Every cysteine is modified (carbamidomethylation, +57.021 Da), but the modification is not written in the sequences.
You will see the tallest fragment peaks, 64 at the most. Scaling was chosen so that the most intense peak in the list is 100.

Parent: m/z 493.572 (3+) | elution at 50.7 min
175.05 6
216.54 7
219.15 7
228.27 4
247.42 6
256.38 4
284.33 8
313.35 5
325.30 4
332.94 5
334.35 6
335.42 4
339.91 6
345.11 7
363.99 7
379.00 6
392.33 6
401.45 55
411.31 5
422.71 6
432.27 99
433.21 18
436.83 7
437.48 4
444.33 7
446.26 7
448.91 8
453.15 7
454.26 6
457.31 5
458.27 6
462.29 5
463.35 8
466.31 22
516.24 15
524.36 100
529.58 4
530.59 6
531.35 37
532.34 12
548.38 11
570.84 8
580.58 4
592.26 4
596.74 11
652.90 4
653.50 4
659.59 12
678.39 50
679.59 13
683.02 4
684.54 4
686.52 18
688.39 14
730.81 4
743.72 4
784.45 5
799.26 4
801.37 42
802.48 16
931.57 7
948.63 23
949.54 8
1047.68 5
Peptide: HICYNLFVPCR, probability 99%
Modifications: only the fixed ones
Elemental formula: C66H99N19O16S2
Theoretical neutral mass: 1477.6959 Da
Share of listed intensity explained: 62%
Bond coverage: 6 of 10
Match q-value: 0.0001
Measured neutral mass: 1477.694 Da
Assigned peaks: 339.91: y5++; 401.45: b6++; 411.31: b3; 432.27: y3; 433.21: y3 iso1; 524.36: b8++; 531.35: y4; 532.34: y4 iso1; 652.90: b10++; 678.39: y5; 679.59: y5 iso1; 688.39: b5; 784.45: b6-NH3; 801.37: b6; 802.48: b6 iso1; 948.63: b7; 949.54: b7 iso1; 1047.68: b8

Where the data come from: Sample origin: Sus scrofa domesticus. Recorded for this sample: strain: Pietrain; material: epididymal spermatozoa; health: mature fertile; fraction: gel band 14; extract: SDS extraction, SDS-PAGE in-gel tryptic digest. Cleavage enzyme: trypsin. Acquired on LTQ Orbitrap Velos with CID. Low-resolution MS/MS; allow 0.5 m/z on fragment masses.